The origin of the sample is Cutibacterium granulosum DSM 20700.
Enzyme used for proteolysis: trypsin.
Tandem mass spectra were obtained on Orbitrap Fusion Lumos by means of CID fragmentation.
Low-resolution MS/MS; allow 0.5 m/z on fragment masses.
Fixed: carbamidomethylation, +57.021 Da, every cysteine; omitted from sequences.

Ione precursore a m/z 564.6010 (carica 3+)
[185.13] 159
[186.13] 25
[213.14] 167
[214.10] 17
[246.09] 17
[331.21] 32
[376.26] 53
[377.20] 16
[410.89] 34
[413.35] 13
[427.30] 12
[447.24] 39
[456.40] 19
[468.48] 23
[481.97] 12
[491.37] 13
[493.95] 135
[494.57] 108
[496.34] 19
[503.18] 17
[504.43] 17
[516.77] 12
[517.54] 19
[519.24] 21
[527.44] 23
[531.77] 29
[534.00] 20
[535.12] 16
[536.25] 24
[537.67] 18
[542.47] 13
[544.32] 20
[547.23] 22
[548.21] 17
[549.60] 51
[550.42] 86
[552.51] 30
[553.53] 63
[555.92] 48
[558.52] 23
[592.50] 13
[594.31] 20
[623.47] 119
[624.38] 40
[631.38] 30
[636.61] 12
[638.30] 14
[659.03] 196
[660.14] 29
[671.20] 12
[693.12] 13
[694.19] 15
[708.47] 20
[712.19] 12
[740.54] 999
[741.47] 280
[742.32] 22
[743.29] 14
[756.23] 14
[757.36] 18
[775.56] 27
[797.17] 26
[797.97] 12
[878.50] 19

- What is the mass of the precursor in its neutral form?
  1690.781 Da, the result of (m/z minus 1.00728) times 3.

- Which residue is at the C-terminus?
  R, arginine.

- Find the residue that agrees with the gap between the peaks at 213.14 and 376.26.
  Delta = 163.12; match: tyrosine (Y) (residue mass 163.06).

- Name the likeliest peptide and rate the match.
    VIYAM(+15.99)YDGGYRPDR (prob. 99%)

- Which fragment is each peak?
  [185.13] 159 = a2
[186.13] 25 = none
[213.14] 167 = b2
[214.10] 17 = none
[246.09] 17 = none
[331.21] 32 = none
[376.26] 53 = b3
[377.20] 16 = b3 M+1
[410.89] 34 = y7++
[413.35] 13 = none
[427.30] 12 = none
[447.24] 39 = b4
[456.40] 19 = none
[468.48] 23 = y8++
[481.97] 12 = none
[491.37] 13 = none
[493.95] 135 = b9++ or y12+++
[494.57] 108 = none
[496.34] 19 = none
[503.18] 17 = none
[504.43] 17 = none
[516.77] 12 = none
[517.54] 19 = none
[519.24] 21 = none
[527.44] 23 = none
[531.77] 29 = none
[534.00] 20 = none
[535.12] 16 = none
[536.25] 24 = none
[537.67] 18 = none
[542.47] 13 = none
[544.32] 20 = none
[547.23] 22 = none
[548.21] 17 = none
[549.60] 51 = none
[550.42] 86 = none
[552.51] 30 = none
[553.53] 63 = none
[555.92] 48 = none
[558.52] 23 = none
[592.50] 13 = none
[594.31] 20 = none
[623.47] 119 = y10++
[624.38] 40 = none
[631.38] 30 = none
[636.61] 12 = none
[638.30] 14 = none
[659.03] 196 = y11++
[660.14] 29 = none
[671.20] 12 = none
[693.12] 13 = none
[694.19] 15 = none
[708.47] 20 = none
[712.19] 12 = none
[740.54] 999 = y12++
[741.47] 280 = none
[742.32] 22 = none
[743.29] 14 = none
[756.23] 14 = none
[757.36] 18 = none
[775.56] 27 = none
[797.17] 26 = y13++
[797.97] 12 = none
[878.50] 19 = none

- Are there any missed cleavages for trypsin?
  The peptide contains none.

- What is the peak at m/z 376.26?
  Identity of m/z 376.26: b3 - the first 3 residues (VIY), charge 1+.